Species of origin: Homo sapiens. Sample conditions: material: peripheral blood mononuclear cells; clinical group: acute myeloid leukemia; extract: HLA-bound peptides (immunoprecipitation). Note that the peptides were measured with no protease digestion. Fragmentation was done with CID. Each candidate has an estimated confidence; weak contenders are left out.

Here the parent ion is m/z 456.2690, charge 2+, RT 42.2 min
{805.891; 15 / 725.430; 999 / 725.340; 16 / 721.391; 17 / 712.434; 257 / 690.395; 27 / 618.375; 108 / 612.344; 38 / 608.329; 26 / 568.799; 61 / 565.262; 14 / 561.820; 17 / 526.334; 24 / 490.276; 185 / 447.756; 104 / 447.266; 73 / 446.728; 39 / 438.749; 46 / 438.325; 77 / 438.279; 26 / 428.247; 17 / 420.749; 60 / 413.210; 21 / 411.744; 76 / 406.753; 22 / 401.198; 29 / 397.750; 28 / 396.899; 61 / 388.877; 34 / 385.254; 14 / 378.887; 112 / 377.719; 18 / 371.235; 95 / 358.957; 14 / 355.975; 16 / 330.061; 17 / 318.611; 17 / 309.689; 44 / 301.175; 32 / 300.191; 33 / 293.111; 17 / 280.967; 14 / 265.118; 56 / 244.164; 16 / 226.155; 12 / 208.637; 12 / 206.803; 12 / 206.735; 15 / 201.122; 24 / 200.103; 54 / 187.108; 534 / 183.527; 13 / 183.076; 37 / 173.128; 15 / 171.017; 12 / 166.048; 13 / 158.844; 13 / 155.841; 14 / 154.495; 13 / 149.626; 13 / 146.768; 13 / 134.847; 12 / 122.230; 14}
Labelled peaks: 187.108: y2+ +PA, 300.191: y3+ +I, 428.247: y5+ +GA, 712.434: y8+ +GKV, 420.749: y9++ +Q, 200.103: b2+ +AQ, 612.344: b7+, 725.430: b8+ +I, 411.744: b9++ +P, 183.076: b2-NH3+, 447.266: p-H2O++, 447.756: p-NH3++
Likeliest peptide: AQGKVGAIPA
P(correct): 99%
Chemical formula: C40H70N12O12 | Precursor mass error: -0.2 ppm | Source protein: Talin-1 (TLN1, Q9Y490) | Species: Homo sapiens | Neutral mass: 910.523 Da | Stretches of unproven order: G3-V5, G6-A7